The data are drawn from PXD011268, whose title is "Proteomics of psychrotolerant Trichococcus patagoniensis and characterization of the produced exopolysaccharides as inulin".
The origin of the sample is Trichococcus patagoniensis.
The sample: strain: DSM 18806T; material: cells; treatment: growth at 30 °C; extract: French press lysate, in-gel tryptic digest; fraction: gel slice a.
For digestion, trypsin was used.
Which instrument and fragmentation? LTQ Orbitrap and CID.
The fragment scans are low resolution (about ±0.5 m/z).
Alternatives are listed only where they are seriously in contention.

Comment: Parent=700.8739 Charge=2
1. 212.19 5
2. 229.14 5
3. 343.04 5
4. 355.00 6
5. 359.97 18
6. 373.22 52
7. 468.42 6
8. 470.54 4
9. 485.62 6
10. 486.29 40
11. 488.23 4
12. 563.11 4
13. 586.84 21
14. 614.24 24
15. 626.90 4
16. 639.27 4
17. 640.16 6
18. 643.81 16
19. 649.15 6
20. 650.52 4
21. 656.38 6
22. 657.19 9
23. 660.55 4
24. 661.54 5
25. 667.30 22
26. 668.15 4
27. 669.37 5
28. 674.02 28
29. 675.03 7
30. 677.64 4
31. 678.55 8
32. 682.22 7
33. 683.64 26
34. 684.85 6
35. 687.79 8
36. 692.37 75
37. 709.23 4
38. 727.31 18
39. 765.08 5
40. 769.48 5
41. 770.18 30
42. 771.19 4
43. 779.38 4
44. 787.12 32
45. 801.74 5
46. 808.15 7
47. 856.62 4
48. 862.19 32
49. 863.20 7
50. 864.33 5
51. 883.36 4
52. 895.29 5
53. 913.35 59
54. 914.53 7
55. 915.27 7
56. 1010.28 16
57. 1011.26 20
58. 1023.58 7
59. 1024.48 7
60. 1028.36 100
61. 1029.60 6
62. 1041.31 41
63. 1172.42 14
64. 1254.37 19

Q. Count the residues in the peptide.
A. The peptide is 11 residues long.

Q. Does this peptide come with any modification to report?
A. No reportable modification.

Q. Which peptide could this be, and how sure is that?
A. NNMQWIKLPEK
Chance of being right: 0.99

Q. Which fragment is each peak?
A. 343.04 b3-NH3+; 359.97 b3+; 373.22 y3+; 486.29 y4+; 586.84 y9++; 614.24 y5+; 643.81 y10++; 657.19 b5-NH3+; 674.02 b5+; 675.03 b5+ 13C; 709.23 y6-H2O+; 727.31 y6+; 770.18 b6-NH3+; 771.19 b6-NH3+ 13C; 787.12 b6+; 895.29 y7-H2O+; 913.35 y7+; 914.53 y7+ 13C; 915.27 b7+; 1010.28 b8-H2O+; 1011.26 b8-NH3+; 1028.36 b8+; 1041.31 y8+; 1172.42 y9+; 1254.37 b10+

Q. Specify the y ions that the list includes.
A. y3, y4, y5, y6, y7, y8, y9 and y10.

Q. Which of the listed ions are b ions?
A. b3, b5, b6, b7, b8 and b10.

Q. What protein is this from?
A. Aldehyde-alcohol dehydrogenase (C8U37_1337, A0A2T5I843), residues 459 to 469.